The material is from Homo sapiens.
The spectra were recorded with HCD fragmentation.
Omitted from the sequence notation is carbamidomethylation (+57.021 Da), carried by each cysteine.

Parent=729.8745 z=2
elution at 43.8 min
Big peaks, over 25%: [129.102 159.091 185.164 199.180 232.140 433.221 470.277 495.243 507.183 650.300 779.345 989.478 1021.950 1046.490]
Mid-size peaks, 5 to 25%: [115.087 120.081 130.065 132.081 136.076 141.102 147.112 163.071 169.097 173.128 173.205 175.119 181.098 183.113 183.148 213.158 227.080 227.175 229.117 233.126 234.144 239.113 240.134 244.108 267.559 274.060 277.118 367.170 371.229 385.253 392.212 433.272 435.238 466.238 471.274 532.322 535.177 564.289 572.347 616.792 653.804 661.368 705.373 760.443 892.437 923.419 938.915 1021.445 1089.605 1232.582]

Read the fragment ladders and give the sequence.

Precursor (2+) at m/z 729.8745: neutral mass 1457.734 Da.

y series (read from the C-terminus; start 19.018, water plus a proton):
y1 147.112: +128.094 = K
y2 234.144: +87.032 = S
y4 392.212: +158.068 = a gap consistent with A + S, or G + T
y6 650.300: +258.088 = maybe E + E
y7 779.345: +129.045 = E
y8 892.437: +113.092 = L/I
y9 989.478: +97.041 = P
y10 1046.490: +57.012 = G
y11 1232.582: +186.092 = W
From the last y ion up to MH+: 226.16 = maybe L/I + L/I

b fragments, read from the N-terminus, starting with one proton (1.007):
b2 227.175: +226.168 = maybe L/I + L/I
b4 470.277: +243.102 = a gap consistent with D + K, or D + Q, or E + N, or G + W

Together the steps give <226.168>WGPLE<258.088><158.068>SK, with each open stretch written as its mass. Any L could be I.

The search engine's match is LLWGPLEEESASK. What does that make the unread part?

LL accounts for the 226.168 gap (calc. 226.168).
EE accounts for the 258.088 gap (calc. 258.085).
SA accounts for the 158.068 gap (calc. 158.069).
Total: 1457.740 Da calculated, 1457.734 Da from the precursor.

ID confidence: 99%
Fragment assignments: 147.11 (y1); 234.14 (y2); 392.21 (y4); 650.30 (y6); 779.35 (y7); 892.44 (y8); 989.48 (y9); 495.24 (y9++); 1046.49 (y10); 1232.58 (y11); 616.79 (y11++); 227.18 (b2); 470.28 (b4); 129.10 (y1-H2O); 199.18 (a2); 385.25 (a3); 244.11 (int(WG)); 159.09 (imm. W)